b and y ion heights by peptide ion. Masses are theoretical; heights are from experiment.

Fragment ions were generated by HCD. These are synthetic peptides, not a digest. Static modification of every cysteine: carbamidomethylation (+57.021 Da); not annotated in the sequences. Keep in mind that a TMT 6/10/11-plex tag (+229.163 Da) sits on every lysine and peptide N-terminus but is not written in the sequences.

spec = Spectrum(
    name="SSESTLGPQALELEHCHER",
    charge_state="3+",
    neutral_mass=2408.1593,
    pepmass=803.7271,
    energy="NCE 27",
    peaks=[(1109.479, 50, "y(8)"), (980.437, 50, "y(7)"), (891.462, 100, "b(7)"), (867.353, 50, "y(6)"), (834.441, 75, "b(6)"), (788.370, 25, "y(13)^2+"), (738.310, 50, "y(5)"), (721.357, 50, "b(5)"), (601.251, 25, "y(4)"), (369.659, 25, "y(5)^2+"), (175.119, 25, "y(1)")]
)

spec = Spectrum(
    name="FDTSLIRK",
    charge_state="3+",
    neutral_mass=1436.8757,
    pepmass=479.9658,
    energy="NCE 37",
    peaks=[(906.513, 6, "b(6)"), (793.429, 22, "b(5)"), (680.345, 42, "b(4)"), (593.313, 17, "b(3)"), (531.811, 14, "b(7)^2+"), (531.329, 14, "y(7)^2+"), (492.266, 61, "b(2)"), (473.816, 100, "y(6)^2+"), (423.292, 6, "y(5)^2+"), (379.776, 3, "y(4)^2+"), (377.239, 11, "b(1)"), (376.276, 50, "y(1)"), (323.234, 6, "y(3)^2+"), (266.692, 3, "y(2)^2+")]
)

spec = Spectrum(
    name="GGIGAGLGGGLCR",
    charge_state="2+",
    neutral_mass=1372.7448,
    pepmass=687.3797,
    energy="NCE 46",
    peaks=[(1087.568, 3, "y(12)"), (1030.546, 3, "y(11)"), (926.526, 24, "b(10)"), (917.462, 14, "y(10)"), (869.504, 19, "b(9)"), (860.441, 5, "y(9)"), (812.483, 12, "b(8)"), (789.404, 9, "y(8)"), (755.461, 13, "b(7)"), (732.382, 4, "y(7)"), (642.377, 100, "b(6)"), (619.298, 15, "y(6)"), (585.356, 38, "b(5)"), (562.277, 10, "y(5)"), (514.319, 57, "b(4)"), (505.255, 7, "y(4)"), (457.297, 30, "b(3)"), (448.234, 5, "y(3)"), (395.205, 7, "y(8)^2+"), (344.213, 65, "b(2)"), (335.150, 14, "y(2)"), (287.192, 29, "b(1)"), (175.119, 72, "y(1)")]
)

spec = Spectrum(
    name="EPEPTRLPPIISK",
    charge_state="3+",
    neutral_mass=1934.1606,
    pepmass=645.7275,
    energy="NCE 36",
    peaks=[(996.665, 10, "y(7)"), (939.510, 2, "b(6)"), (883.581, 50, "y(6)"), (788.985, 100, "y(12)^2+"), (786.529, 25, "y(5)"), (783.409, 2, "b(5)"), (780.453, 10, "b(12)^2+"), (740.458, 5, "y(11)^2+"), (689.476, 5, "y(4)"), (680.395, 8, "b(10)^2+"), (675.937, 40, "y(10)^2+"), (623.853, 2, "b(9)^2+"), (585.308, 40, "b(3)"), (576.392, 20, "y(3)"), (575.327, 5, "b(8)^2+"), (526.801, 10, "b(7)^2+"), (470.258, 55, "b(6)^2+"), (463.308, 20, "y(2)"), (456.266, 10, "b(2)"), (442.294, 32, "y(6)^2+"), (393.768, 2, "y(5)^2+"), (376.276, 40, "y(1)"), (359.213, 65, "b(1)")]
)

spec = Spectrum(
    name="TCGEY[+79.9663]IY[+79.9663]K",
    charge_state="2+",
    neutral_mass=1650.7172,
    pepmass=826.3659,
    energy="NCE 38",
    peaks=[(1276.456, 10, "b(7)"), (1161.483, 24, "y(6)"), (1033.426, 21, "b(6)"), (975.419, 26, "y(4)"), (920.342, 36, "b(5)"), (732.389, 36, "y(3)"), (677.313, 62, "b(4)"), (619.305, 50, "y(2)"), (548.270, 24, "b(3)"), (491.249, 53, "b(2)"), (376.276, 100, "y(1)"), (331.218, 77, "b(1)")]
)